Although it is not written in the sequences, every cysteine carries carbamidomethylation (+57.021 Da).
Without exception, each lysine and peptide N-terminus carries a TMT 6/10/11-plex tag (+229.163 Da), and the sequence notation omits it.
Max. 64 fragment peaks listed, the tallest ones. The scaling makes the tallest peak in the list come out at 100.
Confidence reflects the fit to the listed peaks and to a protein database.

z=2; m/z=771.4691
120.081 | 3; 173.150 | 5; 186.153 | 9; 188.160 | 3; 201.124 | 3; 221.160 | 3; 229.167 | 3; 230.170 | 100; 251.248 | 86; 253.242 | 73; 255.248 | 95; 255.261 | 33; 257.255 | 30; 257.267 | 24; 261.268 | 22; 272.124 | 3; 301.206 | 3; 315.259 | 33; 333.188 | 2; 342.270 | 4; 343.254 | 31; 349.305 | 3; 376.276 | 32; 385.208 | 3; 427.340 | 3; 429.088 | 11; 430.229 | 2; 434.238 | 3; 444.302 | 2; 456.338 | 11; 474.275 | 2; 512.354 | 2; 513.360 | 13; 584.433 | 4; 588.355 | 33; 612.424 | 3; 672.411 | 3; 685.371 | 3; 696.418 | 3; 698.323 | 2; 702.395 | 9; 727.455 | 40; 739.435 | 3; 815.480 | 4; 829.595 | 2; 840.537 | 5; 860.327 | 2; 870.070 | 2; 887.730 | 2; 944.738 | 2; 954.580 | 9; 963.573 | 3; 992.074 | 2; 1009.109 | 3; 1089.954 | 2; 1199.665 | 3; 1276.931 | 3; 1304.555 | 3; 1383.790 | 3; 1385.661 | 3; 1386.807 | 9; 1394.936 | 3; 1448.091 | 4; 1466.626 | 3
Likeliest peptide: IIGVDINPDK [99%]
Mods: only the fixed ones; Calculated mass: 1540.9230 Da; Precursor error: +0.4 ppm; Intensity explained: 41%; Cleavages seen: 8 of 9; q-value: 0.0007; Protein match: S-(hydroxymethyl)glutathione dehydrogenase (A0A3Q2DLU3); Protein positions: 221-230; Order taken from the database: P8-D9
Peak annotations: intact tag 230.170, int GVD 272.124, a1 315.259, b1 343.254, y1 376.276, int IGVD 385.208, b2 456.338, y2-NH3 474.275, b3 513.360, a4 584.433, y3 588.355, b4 612.424, y4-NH3 685.371, y4 702.395, b5 727.455, y5 815.480, b6 840.537, b7 954.580

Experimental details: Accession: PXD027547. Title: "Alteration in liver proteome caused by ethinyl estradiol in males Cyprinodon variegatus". Sample: Cyprinodon variegatus. Sample conditions: run type: fraction series; material: liver; sex: male; TMT mix: 5 ethinyl estradiol 100 ng/L pools and 5 solvent control (DMSO) pools; time: 7 days exposure. Proteolytic enzyme: trypsin. Instrument used: LTQ Orbitrap Elite.